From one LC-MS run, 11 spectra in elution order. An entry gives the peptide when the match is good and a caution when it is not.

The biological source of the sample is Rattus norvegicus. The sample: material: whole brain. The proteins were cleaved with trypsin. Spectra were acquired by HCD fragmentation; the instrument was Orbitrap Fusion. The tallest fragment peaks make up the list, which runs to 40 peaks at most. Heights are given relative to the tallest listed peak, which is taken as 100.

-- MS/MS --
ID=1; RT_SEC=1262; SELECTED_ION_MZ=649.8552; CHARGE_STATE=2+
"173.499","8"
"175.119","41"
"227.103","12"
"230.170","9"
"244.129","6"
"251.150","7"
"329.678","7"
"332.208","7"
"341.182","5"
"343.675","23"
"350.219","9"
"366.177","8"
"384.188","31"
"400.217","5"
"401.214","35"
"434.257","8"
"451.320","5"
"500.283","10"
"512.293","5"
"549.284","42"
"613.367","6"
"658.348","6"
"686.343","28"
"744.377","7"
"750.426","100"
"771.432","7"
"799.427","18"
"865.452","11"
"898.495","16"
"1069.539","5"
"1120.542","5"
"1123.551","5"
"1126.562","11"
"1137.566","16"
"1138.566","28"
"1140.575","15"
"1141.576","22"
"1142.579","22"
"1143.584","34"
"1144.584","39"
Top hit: (+304.21)-EDHLVPER
Reliability: 99%
Next best: none close
Elemental formula: C50[13C]7H92N14[15N]2O18
Bond coverage: 6 of 7
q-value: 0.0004
Marked peaks: 175.12 [y_1+] | 227.10 [internal PE] | 251.15 [internal HL] | 350.22 [internal HLV] | 366.18 [internal DHL] | 384.19 [y_3-NH3+] | 400.22 [b_4++] | 401.21 [y_3+] | 434.26 [b_1+] | 500.28 [y_4+] | 549.28 [b_2+] | 613.37 [y_5+] | 658.35 [a_3+] | 686.34 [b_3+] | 750.43 [y_6+] | 771.43 [a_4+] | 799.43 [b_4+] | 865.45 [y_7+] | 898.50 [b_5+]

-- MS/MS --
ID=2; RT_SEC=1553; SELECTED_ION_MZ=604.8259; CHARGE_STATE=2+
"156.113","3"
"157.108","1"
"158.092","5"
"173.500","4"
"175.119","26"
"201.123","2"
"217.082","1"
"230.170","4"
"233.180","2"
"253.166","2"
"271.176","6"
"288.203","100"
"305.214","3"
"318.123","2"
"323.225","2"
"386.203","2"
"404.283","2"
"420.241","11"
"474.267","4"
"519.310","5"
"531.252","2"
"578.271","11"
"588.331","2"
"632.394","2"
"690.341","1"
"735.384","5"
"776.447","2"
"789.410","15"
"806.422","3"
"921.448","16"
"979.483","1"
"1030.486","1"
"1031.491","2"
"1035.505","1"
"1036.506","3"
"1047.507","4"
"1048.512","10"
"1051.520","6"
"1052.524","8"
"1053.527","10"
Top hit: (+304.21)-DVSEADLR
Reliability: 99%
Next best: none close
Elemental formula: C44[13C]7H86N12[15N]2O19
Bond coverage: 6 of 7
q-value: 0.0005
Marked peaks: 157.11 [y_1-H2O+] | 158.09 [y_1-NH3+] | 175.12 [y_1+] | 217.08 [internal SE] | 271.18 [y_2-NH3+] | 288.20 [y_2+] | 305.21 [intact tag] | 386.20 [y_3-NH3+] | 420.24 [b_1+] | 474.27 [y_4+] | 519.31 [b_2+] | 588.33 [b_3-H2O+] | 690.34 [y_6+] | 735.38 [b_4+] | 789.41 [y_7+] | 806.42 [b_5+] | 921.45 [b_6+]

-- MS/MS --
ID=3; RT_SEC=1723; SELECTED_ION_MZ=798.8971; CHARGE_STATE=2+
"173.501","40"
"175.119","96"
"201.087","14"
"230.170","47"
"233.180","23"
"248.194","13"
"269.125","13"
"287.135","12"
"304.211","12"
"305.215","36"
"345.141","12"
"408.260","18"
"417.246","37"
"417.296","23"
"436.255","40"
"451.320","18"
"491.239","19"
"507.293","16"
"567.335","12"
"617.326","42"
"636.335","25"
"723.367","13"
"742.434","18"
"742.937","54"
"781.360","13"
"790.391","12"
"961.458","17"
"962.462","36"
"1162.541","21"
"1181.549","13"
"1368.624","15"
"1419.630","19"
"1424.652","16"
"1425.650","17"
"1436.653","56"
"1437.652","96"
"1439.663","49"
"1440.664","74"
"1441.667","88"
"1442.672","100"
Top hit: (+304.21)-MAESQEAELER
Reliability: 99%
Next best: none close
Elemental formula: C59[13C]7H110N16[15N]2O25S
Bond coverage: 7 of 10
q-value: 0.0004
Marked peaks: 175.12 [y_1+] | 287.14 [y_2-NH3+] | 305.22 [intact tag] | 345.14 [internal ESQ] | 408.26 [a_1+] | 417.25 [y_3+] | 436.26 [b_1+] | 507.29 [b_2+] | 617.33 [y_5+] | 636.34 [b_3+] | 723.37 [b_4+] | 790.39 [precursor-NH3++] | 961.46 [y_8+] | 962.46 [b_6-H2O+] | 1162.54 [b_8-H2O+]

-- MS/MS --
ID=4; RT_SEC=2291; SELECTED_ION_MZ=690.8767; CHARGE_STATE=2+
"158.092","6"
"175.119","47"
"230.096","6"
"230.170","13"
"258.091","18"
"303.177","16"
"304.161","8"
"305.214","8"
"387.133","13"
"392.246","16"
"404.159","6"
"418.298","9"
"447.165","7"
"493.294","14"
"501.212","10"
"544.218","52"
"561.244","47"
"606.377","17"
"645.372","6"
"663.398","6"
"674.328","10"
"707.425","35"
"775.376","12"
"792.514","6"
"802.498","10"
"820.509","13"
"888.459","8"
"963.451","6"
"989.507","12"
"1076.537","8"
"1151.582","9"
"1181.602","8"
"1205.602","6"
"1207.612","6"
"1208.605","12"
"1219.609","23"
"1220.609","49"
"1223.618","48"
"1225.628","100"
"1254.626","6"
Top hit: (+304.21)-STITIPC(+57.02)ER
Reliability: 99%
Next best: none close
Elemental formula: C52[13C]7H102N14[15N]2O19S
Bond coverage: 7 of 8
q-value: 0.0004
Marked peaks: 158.09 [y_1-NH3+] | 175.12 [y_1+] | 230.10 [internal PC(+57.02)-CO] | 258.09 [internal PC(+57.02)] | 304.16 [y_2+] | 305.21 [intact tag] | 387.13 [internal PC(+57.02)E] | 392.25 [b_1+] | 447.17 [y_3-NH3+] | 493.29 [b_2+] | 544.22 [y_4-NH3+] | 561.24 [y_4+] | 606.38 [b_3+] | 674.33 [y_5+] | 707.43 [b_4+] | 775.38 [y_6+] | 792.51 [a_5+] | 802.50 [b_5-H2O+] | 820.51 [b_5+] | 888.46 [y_7+] | 989.51 [y_8+]

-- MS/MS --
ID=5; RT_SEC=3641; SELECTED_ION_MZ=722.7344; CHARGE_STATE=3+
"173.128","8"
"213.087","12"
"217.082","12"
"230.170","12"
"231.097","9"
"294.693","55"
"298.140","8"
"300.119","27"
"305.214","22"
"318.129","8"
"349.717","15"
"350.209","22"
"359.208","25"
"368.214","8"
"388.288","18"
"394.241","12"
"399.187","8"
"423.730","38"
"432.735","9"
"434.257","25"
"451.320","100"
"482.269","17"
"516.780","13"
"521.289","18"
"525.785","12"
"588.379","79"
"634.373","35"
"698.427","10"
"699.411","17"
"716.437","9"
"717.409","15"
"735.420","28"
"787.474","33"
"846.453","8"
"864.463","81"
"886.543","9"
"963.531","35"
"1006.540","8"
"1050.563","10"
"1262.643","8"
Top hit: (+304.21)-ESLTEVSETVAQHK(+304.21)
Reliability: 99%
Next best: none close
Elemental formula: C81[13C]14H158N20[15N]4O32
Bond coverage: 12 of 13
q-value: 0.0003
Marked peaks: 213.09 [internal TE-H2O] | 217.08 [internal SE] | 231.10 [internal TE] | 294.69 [y_2++] | 300.12 [internal SET-H2O] | 305.21 [intact tag] | 318.13 [internal SET] | 350.21 [y_3-NH3++] | 394.24 [y_4++] | 434.26 [b_1+] | 451.32 [y_1+] | 521.29 [b_2+] | 588.38 [y_2+] | 634.37 [b_3+] | 698.43 [y_3-H2O+] | 699.41 [y_3-NH3+] | 716.44 [y_3+] | 717.41 [b_4-H2O+] | 735.42 [b_4+] | 787.47 [y_4+] | 846.45 [b_5-H2O+] | 864.46 [b_5+] | 886.54 [y_5+] | 963.53 [b_6+] | 1050.56 [b_7+] | 1262.64 [b_9-H2O+]

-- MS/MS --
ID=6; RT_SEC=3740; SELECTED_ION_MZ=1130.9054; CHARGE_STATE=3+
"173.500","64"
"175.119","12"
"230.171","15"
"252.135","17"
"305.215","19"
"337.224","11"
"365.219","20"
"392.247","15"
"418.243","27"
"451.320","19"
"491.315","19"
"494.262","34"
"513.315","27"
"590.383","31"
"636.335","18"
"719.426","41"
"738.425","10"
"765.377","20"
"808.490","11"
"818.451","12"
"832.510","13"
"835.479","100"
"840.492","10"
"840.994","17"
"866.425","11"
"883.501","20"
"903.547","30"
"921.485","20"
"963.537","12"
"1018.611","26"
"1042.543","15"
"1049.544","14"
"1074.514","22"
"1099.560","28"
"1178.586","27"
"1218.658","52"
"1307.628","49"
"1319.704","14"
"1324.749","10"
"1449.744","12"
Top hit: (+304.21)-SVVESDQEEPPGLEAAETPSAQPPQPLQR
Reliability: 99%
Next best: none close
Elemental formula: C139[13C]7H233N37[15N]2O53
Bond coverage: 15 of 28
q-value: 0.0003
Marked peaks: 175.12 [y_1+] | 252.14 [internal PPG] | 305.22 [intact tag] | 365.22 [internal PPGL] | 392.25 [b_1+] | 418.24 [y_7++] | 491.32 [b_2+] | 494.26 [internal PPGLE] | 513.32 [y_4+] | 590.38 [b_3+] | 719.43 [b_4+] | 738.43 [y_6+] | 818.45 [y_7-NH3+] | 835.48 [y_7+] | 921.49 [b_6+] | 963.54 [y_8+] | 1042.54 [y_20++] | 1049.54 [b_7+] | 1178.59 [b_8+] | 1218.66 [y_11+] | 1307.63 [b_9+] | 1319.70 [y_12+]

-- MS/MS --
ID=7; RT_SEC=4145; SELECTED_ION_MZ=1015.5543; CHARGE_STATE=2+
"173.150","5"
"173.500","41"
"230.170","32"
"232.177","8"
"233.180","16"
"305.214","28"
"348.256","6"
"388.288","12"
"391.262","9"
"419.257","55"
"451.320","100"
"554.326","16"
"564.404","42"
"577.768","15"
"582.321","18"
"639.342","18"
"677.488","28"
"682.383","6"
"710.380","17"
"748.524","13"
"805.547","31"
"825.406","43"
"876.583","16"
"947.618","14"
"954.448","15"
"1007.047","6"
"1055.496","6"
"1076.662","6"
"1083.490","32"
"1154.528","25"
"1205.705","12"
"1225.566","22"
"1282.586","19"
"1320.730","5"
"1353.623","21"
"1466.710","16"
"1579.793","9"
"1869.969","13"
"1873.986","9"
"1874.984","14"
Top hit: (+304.21)-NYGADEEAAGALLK(+304.21)
Reliability: 99%
Next best: none close
Elemental formula: C77[13C]14H146N18[15N]4O29
Bond coverage: 13 of 13
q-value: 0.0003
Marked peaks: 305.21 [intact tag] | 391.26 [a_1+] | 419.26 [b_1+] | 451.32 [y_1+] | 554.33 [a_2+] | 564.40 [y_2+] | 582.32 [b_2+] | 639.34 [b_3+] | 677.49 [y_3+] | 682.38 [a_4+] | 710.38 [b_4+] | 748.52 [y_4+] | 805.55 [y_5+] | 825.41 [b_5+] | 876.58 [y_6+] | 947.62 [y_7+] | 954.45 [b_6+] | 1007.05 [precursor-NH3++] | 1055.50 [a_7+] | 1076.66 [y_8+] | 1083.49 [b_7+] | 1154.53 [b_8+] | 1205.71 [y_9+] | 1225.57 [b_9+] | 1282.59 [b_10+] | 1320.73 [y_10+] | 1353.62 [b_11+] | 1466.71 [b_12+] | 1579.79 [b_13+]

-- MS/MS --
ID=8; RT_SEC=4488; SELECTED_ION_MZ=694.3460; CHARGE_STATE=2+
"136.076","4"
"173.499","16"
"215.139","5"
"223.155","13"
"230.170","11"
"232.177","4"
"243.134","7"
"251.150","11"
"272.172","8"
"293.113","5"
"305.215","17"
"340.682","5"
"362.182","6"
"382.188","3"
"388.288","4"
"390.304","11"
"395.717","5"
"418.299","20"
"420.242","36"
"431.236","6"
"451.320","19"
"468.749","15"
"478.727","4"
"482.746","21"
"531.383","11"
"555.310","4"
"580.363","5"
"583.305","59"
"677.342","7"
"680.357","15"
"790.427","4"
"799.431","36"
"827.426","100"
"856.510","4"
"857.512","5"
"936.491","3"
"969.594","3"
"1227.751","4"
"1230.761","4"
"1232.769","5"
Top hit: (+304.21)-DYPFHIEY
Reliability: 90%
Next best: none close
Elemental formula: C61[13C]7H91N11[15N]2O18
Bond coverage: 5 of 7
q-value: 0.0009
Marked peaks: 136.08 [Imm-Y] | 215.14 [internal IE-CO] | 223.16 [internal HI-CO] | 243.13 [internal IE] | 251.15 [internal HI] | 293.11 [y_2-H2O+] | 305.22 [intact tag] | 382.19 [internal PFH] | 420.24 [b_1+] | 482.75 [b_5++] | 555.31 [a_2+] | 583.31 [b_2+] | 680.36 [b_3+] | 799.43 [a_4+] | 827.43 [b_4+]

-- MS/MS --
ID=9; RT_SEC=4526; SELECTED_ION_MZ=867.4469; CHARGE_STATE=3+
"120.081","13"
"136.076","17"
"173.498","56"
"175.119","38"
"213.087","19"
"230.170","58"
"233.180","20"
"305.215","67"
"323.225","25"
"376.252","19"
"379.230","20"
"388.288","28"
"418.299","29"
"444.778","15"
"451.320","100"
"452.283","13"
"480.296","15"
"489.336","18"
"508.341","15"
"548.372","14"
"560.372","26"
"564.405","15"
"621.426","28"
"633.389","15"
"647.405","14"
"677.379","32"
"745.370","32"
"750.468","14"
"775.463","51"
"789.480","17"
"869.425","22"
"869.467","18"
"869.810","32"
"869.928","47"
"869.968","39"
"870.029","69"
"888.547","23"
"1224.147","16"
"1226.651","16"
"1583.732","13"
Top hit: (+304.21)-VIEELALDHVFGYRGFDC(+57.02)R
Reliability: 60%
Next best: something else (40%)
Marked peaks: 120.08 [Imm-F] | 136.08 [Imm-Y] | 175.12 [y_1+] | 305.22 [intact tag] | 775.46 [b_4+] | 888.55 [b_5+]

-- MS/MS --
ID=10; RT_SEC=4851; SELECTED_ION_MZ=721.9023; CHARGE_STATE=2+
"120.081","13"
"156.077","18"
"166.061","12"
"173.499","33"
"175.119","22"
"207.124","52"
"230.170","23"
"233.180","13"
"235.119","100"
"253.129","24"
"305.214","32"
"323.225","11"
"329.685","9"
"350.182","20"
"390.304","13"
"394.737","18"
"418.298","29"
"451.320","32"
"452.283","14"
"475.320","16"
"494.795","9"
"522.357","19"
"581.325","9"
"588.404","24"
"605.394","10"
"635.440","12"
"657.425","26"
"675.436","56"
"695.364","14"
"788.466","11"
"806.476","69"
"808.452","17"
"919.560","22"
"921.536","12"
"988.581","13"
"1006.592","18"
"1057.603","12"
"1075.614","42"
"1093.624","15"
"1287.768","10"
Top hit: (+304.21)-LGLSMLSSPHP
Reliability: 99%
Next best: none close
Elemental formula: C58[13C]7H108N14[15N]2O18S
Bond coverage: 9 of 10
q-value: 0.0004
Marked peaks: 235.12 [y_2-H2O+] | 253.13 [y_2+] | 305.21 [intact tag] | 350.18 [y_3+] | 390.30 [a_1+] | 418.30 [b_1+] | 475.32 [b_2+] | 588.40 [b_3+] | 657.43 [b_4-H2O+] | 675.44 [b_4+] | 788.47 [b_5-H2O+] | 806.48 [b_5+] | 919.56 [b_6+] | 988.58 [b_7-H2O+] | 1006.59 [b_7+] | 1075.61 [b_8-H2O+] | 1093.62 [b_8+]

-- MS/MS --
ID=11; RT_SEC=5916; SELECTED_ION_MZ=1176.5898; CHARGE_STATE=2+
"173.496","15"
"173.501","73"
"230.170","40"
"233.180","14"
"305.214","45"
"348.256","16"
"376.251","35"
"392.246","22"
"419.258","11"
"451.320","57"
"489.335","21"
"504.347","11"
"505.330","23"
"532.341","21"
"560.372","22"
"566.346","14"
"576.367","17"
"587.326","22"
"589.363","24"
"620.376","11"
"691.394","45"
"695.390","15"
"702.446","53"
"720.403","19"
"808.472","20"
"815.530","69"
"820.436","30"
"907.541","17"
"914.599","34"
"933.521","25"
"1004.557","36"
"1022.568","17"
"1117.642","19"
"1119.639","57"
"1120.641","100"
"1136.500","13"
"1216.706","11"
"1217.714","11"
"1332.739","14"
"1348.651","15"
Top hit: (+304.21)-ALAC(+57.02)VADVLGC(+57.02)MAEGQGGLR
Reliability: 90%
Next best: none close
Elemental formula: C91[13C]7H167N27[15N]2O31S3
Bond coverage: 5 of 19
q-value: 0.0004
Marked peaks: 305.21 [intact tag] | 348.26 [a_1+] | 376.25 [b_1+] | 489.34 [b_2+] | 560.37 [b_3+] | 587.33 [y_6+] | 720.40 [b_4+]